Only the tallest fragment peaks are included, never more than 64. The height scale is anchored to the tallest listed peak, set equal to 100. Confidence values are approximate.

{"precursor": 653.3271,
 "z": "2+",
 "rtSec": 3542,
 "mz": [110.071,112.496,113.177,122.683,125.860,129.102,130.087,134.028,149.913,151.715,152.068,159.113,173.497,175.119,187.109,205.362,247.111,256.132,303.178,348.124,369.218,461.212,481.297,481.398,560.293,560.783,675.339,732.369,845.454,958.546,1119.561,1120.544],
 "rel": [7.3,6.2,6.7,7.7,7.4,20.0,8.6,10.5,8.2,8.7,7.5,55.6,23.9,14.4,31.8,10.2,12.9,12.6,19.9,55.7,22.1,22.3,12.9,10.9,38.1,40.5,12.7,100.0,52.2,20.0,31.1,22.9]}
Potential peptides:
1. SVC(cm)LIGDKEQR (prob. 0.99)
Calculated mass: 1304.6395 Da; Intensity explained: 58%; Bond coverage: 7 of 10; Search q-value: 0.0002; Taxon: Homo sapiens; Precursor neutral mass: 1304.640 Da
Fragment ions: 159.113 -> a2, 175.119 -> y1, 187.109 -> b2, 303.178 -> y2, 348.124 -> b3, 461.212 -> b4, 675.339 -> y5, 732.369 -> y6, 845.454 -> y7, 958.546 -> y8, 1119.561 -> y9

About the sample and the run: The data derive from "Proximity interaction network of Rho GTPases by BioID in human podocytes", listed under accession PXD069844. The sample under study is from Homo sapiens. The sample: material: immortalized podocytes, streptavidin pulldown; treatment: BioID bait Rac1; genotype: wild type. The protease used was trypsin. Data were collected on Orbitrap Fusion.